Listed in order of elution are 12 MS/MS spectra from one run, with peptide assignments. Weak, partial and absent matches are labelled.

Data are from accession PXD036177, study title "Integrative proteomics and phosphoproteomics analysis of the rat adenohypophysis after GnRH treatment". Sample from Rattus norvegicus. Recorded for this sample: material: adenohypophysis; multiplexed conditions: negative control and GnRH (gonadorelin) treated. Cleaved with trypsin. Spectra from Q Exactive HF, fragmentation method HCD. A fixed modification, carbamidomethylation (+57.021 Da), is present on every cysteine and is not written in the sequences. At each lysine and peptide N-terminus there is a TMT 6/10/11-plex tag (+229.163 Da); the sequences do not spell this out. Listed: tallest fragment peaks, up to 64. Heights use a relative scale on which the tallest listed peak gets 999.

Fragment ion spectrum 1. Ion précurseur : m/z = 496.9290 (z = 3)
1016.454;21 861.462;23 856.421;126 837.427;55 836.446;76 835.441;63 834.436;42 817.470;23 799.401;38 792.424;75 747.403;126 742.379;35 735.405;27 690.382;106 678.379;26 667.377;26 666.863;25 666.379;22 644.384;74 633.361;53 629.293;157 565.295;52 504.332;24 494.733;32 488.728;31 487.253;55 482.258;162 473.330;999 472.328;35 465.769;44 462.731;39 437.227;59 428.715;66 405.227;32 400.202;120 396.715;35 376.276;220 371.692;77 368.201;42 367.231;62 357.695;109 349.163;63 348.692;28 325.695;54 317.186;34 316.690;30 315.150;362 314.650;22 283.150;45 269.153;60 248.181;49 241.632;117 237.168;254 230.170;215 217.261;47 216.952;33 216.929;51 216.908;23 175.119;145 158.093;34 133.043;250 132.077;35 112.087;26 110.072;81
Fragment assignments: y1+ = 376.276 | y2+ = 473.330 | y2++ = 237.168 | y3+ = 633.361 | y3++ = 317.186 | y4+ = 690.382 | y5+ = 747.403 | b1+ = 367.231 | b2+ = 482.258 | b2++ = 241.632 | b3+ = 629.293 | b3++ = 315.150 | b4+ = 742.379 | b4++ = 371.692 | b5+ = 799.401 | b5++ = 400.202 | b6+ = 856.421 | b6++ = 428.715 | b7+ = 1016.454 | b3-CH4SO+ = 565.295 | b4-CH4SO+ = 678.379 | b5-CH4SO+ = 735.405 | b6-CH4SO+ = 792.424 | imm. H = 110.072 | imm. C(cam) = 133.043 | intact tag = 230.170
Suggested sequence: HN[Deamidated]M[Oxidation]LGGCPK (high, 99%)
Theoretical neutral mass: 1487.7631 Da | Precursor mass error: +1.4 ppm | Measured neutral mass: 1487.765 Da

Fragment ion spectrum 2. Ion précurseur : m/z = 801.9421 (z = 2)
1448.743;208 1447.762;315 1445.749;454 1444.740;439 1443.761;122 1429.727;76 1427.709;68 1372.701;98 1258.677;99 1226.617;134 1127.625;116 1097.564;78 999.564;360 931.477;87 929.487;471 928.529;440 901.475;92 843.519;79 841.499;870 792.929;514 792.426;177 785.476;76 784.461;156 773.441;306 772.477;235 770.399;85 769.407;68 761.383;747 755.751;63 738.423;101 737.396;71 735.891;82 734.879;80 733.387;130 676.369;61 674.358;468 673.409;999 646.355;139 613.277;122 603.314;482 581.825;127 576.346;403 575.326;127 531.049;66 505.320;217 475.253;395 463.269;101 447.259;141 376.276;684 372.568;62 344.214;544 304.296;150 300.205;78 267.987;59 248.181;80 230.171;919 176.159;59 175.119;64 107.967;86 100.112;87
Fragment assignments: y1+ = 376.276 | y2+ = 505.320 | y4+ = 673.409 | y6+ = 841.499 | y7+ = 928.529 | y8+ = 999.564 | y9+ = 1127.625 | y10+ = 1258.677 | b1+ = 344.214 | b2+ = 475.253 | b3+ = 603.314 | b4+ = 674.358 | b5+ = 761.383 | b7+ = 929.487 | b9+ = 1097.564 | b10+ = 1226.617 | a2+ = 447.259 | a3+ = 575.326 | a4+ = 646.355 | a5+ = 733.387 | a7+ = 901.475 | precursor-H2O++ = 792.426 | precursor-NH3++ = 792.929 | intact tag = 230.171
Suggested sequence: NMQASPAPAEK isolated at M+1 (high, 99%)
Theoretical neutral mass: 1600.8649 Da | Measured neutral mass: 1601.870 Da (M+1 peak)

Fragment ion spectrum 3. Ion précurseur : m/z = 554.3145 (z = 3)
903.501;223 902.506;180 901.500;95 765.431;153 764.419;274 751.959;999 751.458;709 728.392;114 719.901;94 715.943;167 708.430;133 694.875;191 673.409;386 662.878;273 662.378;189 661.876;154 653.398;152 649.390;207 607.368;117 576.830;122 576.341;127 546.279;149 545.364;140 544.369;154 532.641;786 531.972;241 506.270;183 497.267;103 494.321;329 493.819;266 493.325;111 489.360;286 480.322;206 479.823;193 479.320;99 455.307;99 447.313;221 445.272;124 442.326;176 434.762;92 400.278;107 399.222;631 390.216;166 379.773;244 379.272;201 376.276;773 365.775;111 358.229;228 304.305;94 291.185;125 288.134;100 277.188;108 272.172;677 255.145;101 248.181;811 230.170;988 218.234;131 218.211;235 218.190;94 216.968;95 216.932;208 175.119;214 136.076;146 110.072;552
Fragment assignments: y1+ = 376.276 | y2+ = 489.360 | y3+ = 649.390 | y4+ = 764.419 | b3++ = 291.185 | b5++ = 399.222 | b7++ = 506.270 | b5-H2O++ = 390.216 | b7-H2O++ = 497.267 | imm. H = 110.072 | intact tag = 230.170
Suggested sequence: ITHTDVDCLK isolated at M+1 (high, 98%)
Theoretical neutral mass: 1658.9067 Da | Measured neutral mass: 1659.922 Da (M+1 peak)

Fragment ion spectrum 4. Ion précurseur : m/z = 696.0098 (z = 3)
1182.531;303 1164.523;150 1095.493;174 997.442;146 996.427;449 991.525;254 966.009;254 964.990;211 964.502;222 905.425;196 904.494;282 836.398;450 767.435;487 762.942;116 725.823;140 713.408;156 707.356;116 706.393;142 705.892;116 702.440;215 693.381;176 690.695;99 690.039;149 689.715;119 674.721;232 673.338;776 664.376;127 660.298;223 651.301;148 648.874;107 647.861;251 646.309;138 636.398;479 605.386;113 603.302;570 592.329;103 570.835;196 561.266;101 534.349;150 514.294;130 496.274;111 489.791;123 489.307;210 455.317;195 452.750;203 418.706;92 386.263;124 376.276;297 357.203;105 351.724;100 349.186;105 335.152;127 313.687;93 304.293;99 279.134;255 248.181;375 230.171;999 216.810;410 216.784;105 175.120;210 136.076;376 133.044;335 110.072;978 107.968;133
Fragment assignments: y2+ = 279.134 | y3+ = 636.398 | y4+ = 767.435 | y5+ = 904.494 | y5++ = 452.750 | y6+ = 991.525 | y9++ = 707.356 | b4+ = 673.338 | b5+ = 836.398 | b6+ = 996.427 | b7+ = 1095.493 | b8+ = 1182.531 | b9++ = 660.298 | b10++ = 725.823 | b8-H2O+ = 1164.523 | b9-H2O++ = 651.301 | internal KP = 455.317 | internal MK = 489.307 | imm. H = 110.072 | imm. C(cam) = 133.044 | imm. Y = 136.076 | intact tag = 230.171
Suggested sequence: EQADYCVSHMKPY (high, 99%)
Theoretical neutral mass: 2085.0065 Da | Precursor mass error: +0.5 ppm | Measured neutral mass: 2085.008 Da

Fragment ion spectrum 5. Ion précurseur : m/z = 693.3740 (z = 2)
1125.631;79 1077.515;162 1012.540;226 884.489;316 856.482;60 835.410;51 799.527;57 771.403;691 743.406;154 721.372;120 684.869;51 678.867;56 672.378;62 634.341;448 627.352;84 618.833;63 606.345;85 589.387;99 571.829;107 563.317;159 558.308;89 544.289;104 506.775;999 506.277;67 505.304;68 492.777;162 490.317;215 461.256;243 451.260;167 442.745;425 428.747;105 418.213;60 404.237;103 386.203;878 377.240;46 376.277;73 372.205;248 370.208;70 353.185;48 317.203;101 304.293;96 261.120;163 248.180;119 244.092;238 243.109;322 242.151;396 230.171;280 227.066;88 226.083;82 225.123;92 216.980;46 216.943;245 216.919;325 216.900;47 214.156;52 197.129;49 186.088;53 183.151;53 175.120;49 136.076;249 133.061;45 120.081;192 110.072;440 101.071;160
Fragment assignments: y1+ = 133.061 | y2+ = 261.120 | b1+ = 377.240 | b2+ = 505.304 | b3+ = 634.341 | b4+ = 771.403 | b4++ = 386.203 | b5+ = 884.489 | b5++ = 442.745 | b6+ = 1012.540 | b6++ = 506.775 | b7+ = 1125.631 | b7++ = 563.317 | b8++ = 627.352 | y2-H2O+ = 243.109 | y2-NH3+ = 244.092 | b8-NH3++ = 618.833 | a3+ = 606.345 | a4+ = 743.406 | precursor-NH3++ = 684.869 | internal LQ-CO = 214.156 | internal LQ = 242.151 | internal QLQ = 370.208 | imm. Q = 101.071 | imm. H = 110.072 | imm. F = 120.081 | intact tag = 230.171
Suggested sequence: FQEHLQLQN (high, 99%)
Theoretical neutral mass: 1384.7302 Da | Precursor mass error: +2.3 ppm | Measured neutral mass: 1384.733 Da

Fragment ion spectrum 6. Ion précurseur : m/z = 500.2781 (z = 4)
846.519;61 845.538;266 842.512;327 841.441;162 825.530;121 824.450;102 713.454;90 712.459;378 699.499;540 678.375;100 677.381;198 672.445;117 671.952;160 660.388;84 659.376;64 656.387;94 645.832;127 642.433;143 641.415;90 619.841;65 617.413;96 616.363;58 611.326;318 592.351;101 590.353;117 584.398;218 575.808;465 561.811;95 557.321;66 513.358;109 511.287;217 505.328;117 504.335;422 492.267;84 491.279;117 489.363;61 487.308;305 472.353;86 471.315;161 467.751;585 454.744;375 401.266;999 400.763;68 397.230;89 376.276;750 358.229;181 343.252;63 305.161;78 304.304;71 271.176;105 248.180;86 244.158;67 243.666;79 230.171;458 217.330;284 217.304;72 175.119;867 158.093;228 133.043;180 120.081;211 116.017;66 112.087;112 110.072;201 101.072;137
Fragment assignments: y1+ = 376.276 | y2+ = 504.335 | y3+ = 617.413 | b1+ = 358.229 | b3+ = 557.321 | b5++ = 397.230 | b6++ = 454.744 | b7++ = 511.287 | b8++ = 575.808 | b9++ = 611.326 | y2-NH3+ = 487.308 | y2-NH3++ = 244.158 | imm. Q = 101.072 | imm. H = 110.072 | imm. C(cam) = 133.043 | intact tag = 230.171
Suggested sequence: QAQVHN[Deamidated]LEACLQK (high, 98%)
Theoretical neutral mass: 1997.0770 Da | Precursor mass error: +3.1 ppm | Measured neutral mass: 1997.083 Da

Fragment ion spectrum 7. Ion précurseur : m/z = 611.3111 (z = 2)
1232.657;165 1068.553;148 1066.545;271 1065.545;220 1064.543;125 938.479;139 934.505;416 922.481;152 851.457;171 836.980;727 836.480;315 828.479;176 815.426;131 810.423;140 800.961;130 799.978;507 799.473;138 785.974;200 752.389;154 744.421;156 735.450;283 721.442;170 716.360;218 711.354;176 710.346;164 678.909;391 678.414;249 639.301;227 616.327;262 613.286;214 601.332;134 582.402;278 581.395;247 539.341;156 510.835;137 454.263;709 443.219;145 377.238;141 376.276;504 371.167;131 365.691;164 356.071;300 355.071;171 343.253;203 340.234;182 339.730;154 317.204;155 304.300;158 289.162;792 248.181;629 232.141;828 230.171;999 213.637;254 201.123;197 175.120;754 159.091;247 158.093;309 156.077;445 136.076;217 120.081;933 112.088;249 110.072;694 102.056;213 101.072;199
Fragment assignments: y1+ = 156.077 | y4+ = 371.167 | b3+ = 639.301 | b4+ = 752.389 | b5+ = 851.457 | b6+ = 922.481 | b8+ = 1066.545 | imm. H = 110.072 | imm. Y = 136.076 | intact tag = 230.171
Suggested sequence: MYDLVAGSH (low, 60%)
Measured neutral mass: 1220.608 Da

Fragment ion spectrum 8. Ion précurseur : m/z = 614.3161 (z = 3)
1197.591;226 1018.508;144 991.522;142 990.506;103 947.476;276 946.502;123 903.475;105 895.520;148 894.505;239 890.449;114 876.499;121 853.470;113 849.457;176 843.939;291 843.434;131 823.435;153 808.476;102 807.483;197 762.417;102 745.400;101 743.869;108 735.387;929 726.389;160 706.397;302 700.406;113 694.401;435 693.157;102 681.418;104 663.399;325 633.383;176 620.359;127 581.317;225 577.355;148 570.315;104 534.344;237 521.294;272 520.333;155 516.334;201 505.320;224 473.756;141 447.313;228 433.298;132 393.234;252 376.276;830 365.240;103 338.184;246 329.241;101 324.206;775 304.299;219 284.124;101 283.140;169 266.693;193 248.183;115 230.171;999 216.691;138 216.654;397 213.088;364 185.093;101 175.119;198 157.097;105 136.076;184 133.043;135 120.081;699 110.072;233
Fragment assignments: y1+ = 376.276 | y2+ = 447.313 | y3+ = 516.334 | y4+ = 663.399 | y5+ = 823.435 | b1+ = 393.234 | b2+ = 521.294 | b3+ = 620.359 | b4+ = 735.387 | b6+ = 947.476 | b7+ = 1018.508 | a1+ = 365.240 | a7+ = 990.506 | internal PDA = 284.124 | imm. F = 120.081 | imm. C(cam) = 133.043 | imm. Y = 136.076 | intact tag = 230.171
Suggested sequence: YQVDPDACFS[Dehydrated]AK (fairly high, 85%)
Theoretical neutral mass: 1839.9231 Da | Precursor mass error: +1.8 ppm | Measured neutral mass: 1839.926 Da

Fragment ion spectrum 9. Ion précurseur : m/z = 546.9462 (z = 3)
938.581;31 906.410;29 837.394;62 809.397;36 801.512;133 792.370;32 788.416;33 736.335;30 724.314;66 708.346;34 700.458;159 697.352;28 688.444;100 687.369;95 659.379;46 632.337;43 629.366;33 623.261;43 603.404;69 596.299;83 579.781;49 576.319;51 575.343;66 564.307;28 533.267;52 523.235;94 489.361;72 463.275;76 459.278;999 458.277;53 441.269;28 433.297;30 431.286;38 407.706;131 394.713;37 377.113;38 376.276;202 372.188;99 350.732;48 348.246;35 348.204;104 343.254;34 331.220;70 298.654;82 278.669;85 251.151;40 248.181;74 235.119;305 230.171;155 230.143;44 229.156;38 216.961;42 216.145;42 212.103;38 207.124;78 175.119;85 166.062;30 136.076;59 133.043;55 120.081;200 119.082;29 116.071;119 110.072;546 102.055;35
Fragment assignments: y1+ = 116.071 | y2+ = 229.156 | b1+ = 331.220 | b2+ = 459.278 | b4+ = 687.369 | b5+ = 788.416 | y3-H2O+ = 348.204 | b2-H2O+ = 441.269 | a2+ = 431.286 | a4+ = 659.379 | internal TCD = 377.113 | imm. H = 110.072 | imm. C(cam) = 133.043 | intact tag = 230.171
Suggested sequence: TQPMTCDLPHLP (high, 99%)
Theoretical neutral mass: 1637.8108 Da | Precursor mass error: +3.6 ppm | Measured neutral mass: 1637.817 Da

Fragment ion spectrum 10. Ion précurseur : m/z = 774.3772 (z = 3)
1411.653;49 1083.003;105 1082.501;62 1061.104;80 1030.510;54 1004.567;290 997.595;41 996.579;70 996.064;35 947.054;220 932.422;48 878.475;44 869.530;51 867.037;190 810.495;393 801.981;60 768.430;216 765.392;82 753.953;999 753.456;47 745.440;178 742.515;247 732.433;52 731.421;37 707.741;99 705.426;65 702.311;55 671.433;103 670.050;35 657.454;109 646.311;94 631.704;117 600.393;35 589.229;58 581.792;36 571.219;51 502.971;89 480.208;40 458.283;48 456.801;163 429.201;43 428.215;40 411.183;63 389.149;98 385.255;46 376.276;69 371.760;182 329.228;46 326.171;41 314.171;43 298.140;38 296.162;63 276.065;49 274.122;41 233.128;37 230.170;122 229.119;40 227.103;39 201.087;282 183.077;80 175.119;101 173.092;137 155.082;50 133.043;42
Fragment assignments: none
Suggested sequence: no reliable match
Measured neutral mass: 2320.110 Da

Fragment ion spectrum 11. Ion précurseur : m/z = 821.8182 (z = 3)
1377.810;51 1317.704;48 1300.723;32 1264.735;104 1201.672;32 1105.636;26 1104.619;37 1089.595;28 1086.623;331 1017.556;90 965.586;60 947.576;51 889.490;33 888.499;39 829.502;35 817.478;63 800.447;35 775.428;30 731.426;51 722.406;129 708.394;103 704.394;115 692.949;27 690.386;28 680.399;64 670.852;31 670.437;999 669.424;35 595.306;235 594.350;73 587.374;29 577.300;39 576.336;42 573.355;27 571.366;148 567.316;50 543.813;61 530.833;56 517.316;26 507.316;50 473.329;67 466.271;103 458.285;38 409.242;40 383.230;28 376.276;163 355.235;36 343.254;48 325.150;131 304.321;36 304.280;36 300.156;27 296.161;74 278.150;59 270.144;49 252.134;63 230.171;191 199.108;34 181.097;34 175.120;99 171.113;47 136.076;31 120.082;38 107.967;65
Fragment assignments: none
Suggested sequence: no confident match
Measured neutral mass: 2462.433 Da

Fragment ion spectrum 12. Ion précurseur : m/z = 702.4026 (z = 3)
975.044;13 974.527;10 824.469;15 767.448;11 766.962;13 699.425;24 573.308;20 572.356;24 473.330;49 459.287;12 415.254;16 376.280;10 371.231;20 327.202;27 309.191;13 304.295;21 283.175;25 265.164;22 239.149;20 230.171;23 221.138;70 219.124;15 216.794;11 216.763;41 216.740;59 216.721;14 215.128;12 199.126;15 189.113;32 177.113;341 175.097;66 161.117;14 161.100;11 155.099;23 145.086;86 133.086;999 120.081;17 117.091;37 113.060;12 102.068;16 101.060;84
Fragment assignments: none
Suggested sequence: no peptide assigned
Measured neutral mass: 2104.186 Da